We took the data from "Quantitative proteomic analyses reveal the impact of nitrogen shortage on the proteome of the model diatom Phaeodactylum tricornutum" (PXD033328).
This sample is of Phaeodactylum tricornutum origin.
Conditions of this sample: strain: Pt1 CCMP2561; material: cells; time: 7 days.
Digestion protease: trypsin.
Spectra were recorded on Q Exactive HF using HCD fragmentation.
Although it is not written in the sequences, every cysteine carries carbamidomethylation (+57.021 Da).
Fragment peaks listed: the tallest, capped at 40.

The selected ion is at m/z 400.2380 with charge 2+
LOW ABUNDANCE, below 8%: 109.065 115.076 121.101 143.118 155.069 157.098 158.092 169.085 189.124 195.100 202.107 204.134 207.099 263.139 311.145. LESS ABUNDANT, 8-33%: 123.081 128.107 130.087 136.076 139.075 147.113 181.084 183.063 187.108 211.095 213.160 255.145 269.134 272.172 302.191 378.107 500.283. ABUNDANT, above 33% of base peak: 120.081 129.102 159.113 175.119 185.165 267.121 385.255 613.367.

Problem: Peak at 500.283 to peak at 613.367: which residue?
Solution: Observed difference: 113.084. Matching residue: leucine or isoleucine (L/I). Residue mass: 113.084.

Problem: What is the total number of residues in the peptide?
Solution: A total of 7 residues.

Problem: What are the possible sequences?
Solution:
1. SVLDIPR: almost certain

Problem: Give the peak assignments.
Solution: 175.119: y1+; 272.172: y2+; 385.255: y3+; 500.283: y4+; 613.367: y5+; 187.108: b2+; 158.092: y1-NH3+; 255.145: y2-NH3+; 159.113: a2+; 185.165: int(VL-CO); 213.160: int(VL)

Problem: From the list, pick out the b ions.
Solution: b2.